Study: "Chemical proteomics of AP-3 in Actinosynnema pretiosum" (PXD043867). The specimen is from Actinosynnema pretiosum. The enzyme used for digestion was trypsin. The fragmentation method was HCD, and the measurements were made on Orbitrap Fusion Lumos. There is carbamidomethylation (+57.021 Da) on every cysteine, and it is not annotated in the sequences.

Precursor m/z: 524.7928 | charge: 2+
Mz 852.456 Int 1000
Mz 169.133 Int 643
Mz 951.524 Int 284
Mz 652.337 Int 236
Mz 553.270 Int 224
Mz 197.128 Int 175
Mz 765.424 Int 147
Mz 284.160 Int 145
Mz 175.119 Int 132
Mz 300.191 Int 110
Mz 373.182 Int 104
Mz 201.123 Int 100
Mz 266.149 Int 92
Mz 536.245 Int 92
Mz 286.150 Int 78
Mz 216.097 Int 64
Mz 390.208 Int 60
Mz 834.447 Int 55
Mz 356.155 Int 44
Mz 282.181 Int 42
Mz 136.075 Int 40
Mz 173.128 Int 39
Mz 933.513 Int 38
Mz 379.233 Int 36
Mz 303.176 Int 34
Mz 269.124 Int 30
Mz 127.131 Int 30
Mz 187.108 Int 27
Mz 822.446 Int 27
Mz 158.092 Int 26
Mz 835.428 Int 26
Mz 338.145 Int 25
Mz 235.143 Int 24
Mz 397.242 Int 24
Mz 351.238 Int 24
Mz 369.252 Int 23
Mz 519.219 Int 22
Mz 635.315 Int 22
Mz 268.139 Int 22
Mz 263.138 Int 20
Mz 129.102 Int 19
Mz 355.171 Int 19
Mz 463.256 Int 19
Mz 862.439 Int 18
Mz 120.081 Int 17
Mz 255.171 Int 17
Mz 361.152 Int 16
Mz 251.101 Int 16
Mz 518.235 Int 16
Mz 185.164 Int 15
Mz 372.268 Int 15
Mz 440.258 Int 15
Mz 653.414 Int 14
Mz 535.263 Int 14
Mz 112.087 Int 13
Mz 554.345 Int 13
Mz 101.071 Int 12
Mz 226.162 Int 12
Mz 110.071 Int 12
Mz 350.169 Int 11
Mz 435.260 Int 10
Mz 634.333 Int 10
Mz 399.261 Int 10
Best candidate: PVSLVYSQR (prob. 0.99)
Mods: none; Molecular formula: C47H77N13O14; Precursor mass error: -0.2 ppm; Intensity explained: 90%; Bond coverage: 8 of 8; Species: Actinosynnema pretiosum; Specificity: one end was not made by the enzyme; Order taken from the database: none
Peaks accounted for: 852.456 -> y7+, 169.133 -> a2+, 951.524 -> y8+, 652.337 -> y5+, 553.270 -> y4+, 197.128 -> b2+, 765.424 -> y6+, 284.160 -> b3+, 175.119 -> y1+, 300.191 -> int VSL, 373.182 -> y3-NH3+, 201.123 -> int SL, 266.149 -> b3-H2O+, 536.245 -> y4-NH3+, 286.150 -> y2-NH3+, 216.097 -> int SQ, 390.208 -> y3+, 834.447 -> y7-H2O+, 282.181 -> int VSL-H2O, 136.075 -> imm. Y, 173.128 -> int SL-CO, 933.513 -> y8-H2O+, 379.233 -> b4-H2O+, 303.176 -> y2+, 187.108 -> int VS, 158.092 -> y1-NH3+, 835.428 -> y7-NH3+, 235.143 -> int VY-CO, 397.242 -> b4+, 369.252 -> a4+, 635.315 -> y5-NH3+, 263.138 -> int VY, 463.256 -> int SLVY, 251.101 -> int YS, 535.263 -> y4-H2O+, 112.087 -> imm. R-NH3, 101.071 -> imm. Q, 350.169 -> int VYS, 634.333 -> y5-H2O+, 399.261 -> int VSLV